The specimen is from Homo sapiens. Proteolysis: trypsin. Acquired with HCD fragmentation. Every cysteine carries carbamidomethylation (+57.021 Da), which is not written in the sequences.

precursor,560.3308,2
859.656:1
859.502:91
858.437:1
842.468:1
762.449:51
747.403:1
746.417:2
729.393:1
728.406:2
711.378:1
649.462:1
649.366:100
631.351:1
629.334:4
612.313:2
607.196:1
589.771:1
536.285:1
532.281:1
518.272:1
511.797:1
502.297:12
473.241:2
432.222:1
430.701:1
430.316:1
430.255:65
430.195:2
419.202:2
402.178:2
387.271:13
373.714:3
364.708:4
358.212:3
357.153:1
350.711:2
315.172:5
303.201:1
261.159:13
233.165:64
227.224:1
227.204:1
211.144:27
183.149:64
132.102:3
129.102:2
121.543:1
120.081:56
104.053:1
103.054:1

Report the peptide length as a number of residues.
9 residues in total.

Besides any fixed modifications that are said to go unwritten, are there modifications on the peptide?
None to report.

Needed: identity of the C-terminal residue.
Leucine or isoleucine, written L/I.

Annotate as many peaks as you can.
imm F 120.081
y1 132.102
internal-LP-CO 183.149
internal-LP 211.144
a2 233.165
b2 261.159
b3 358.212
y3 387.271
internal-FDR 419.202
y7 2+ 430.255
internal-PLFD 473.241
y4 502.297
internal-FDRV 518.272
y5-H2O 631.351
y5 649.366
internal-PLFDRV 728.406
y6 762.449
y7-NH3 842.468
y7 859.502

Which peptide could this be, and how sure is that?
FLPLFDRVL
Certainty: 0.99

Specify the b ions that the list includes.
b2 and b3.